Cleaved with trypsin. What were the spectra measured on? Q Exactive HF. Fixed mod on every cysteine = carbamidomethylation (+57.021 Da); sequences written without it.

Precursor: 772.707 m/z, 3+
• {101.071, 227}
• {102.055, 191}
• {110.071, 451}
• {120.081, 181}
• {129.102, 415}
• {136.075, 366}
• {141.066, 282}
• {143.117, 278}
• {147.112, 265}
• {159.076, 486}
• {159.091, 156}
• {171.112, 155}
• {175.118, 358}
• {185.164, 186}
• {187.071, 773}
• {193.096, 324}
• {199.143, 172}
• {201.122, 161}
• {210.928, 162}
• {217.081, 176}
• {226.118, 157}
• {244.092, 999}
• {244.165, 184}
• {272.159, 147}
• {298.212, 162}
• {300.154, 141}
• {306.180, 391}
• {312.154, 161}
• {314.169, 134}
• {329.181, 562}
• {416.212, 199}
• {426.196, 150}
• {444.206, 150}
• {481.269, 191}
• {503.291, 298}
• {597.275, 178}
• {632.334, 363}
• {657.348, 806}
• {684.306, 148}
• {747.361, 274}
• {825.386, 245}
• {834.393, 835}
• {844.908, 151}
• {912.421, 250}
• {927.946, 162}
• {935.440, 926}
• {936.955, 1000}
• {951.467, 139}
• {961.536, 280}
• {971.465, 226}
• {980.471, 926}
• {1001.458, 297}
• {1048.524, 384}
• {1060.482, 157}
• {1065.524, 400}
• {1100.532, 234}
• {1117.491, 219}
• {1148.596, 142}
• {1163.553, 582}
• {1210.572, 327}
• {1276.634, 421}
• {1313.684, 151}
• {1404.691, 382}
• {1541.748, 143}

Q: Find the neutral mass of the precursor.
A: A neutral mass of 2315.099 Da follows from (m/z − 1.00728) × 3.

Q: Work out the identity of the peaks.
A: 175.118 [y1 +R], 503.291 [y4 +SIQ], 632.334 [y5 +E], 747.361 [y6 +D], 834.393 [y7 +S], 935.440 [y8 +T], 1048.524 [y9 +I], 1163.553 [y10 +D], 1276.634 [y11 +L], 1404.691 [y12 +Q], 1541.748 [y13 +H], 844.908 [y14++ +F], 936.955 [y16++ +PS], 980.471 [y17++ +S], 1065.524 [y19++ +GL], 187.071 [b2 +GE], 244.092 [b3 +G], 444.206 [b5 +LS], 912.421 [b9], 927.946 [y16-H2O++], 971.465 [y17-H2O++], 426.196 [b5-H2O], 159.076 [a2], 416.212 [a5], 143.117 [int GL-CO], 171.112 [int GL], 201.122 [int LS], 217.081 [int ES], 300.154 [int EGL], 329.181 [int SIQ], 597.275 [int PSFHQ], 101.071 [imm Q], 102.055 [imm E], 110.071 [imm H], 120.081 [imm F]

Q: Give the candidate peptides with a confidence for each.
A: GEGLSPSFHQLDITSDESIQR, probability 0.99

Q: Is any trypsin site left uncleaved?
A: It has none.

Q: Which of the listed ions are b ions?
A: b2, b3, b5 and b9.

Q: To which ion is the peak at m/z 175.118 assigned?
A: Identity of m/z 175.118: y1 - the last residue (R), charge 1+.

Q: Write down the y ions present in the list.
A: y1, y4, y5, y6, y7, y8, y9, y10, y11, y12, y13, y14, y16, y17 and y19.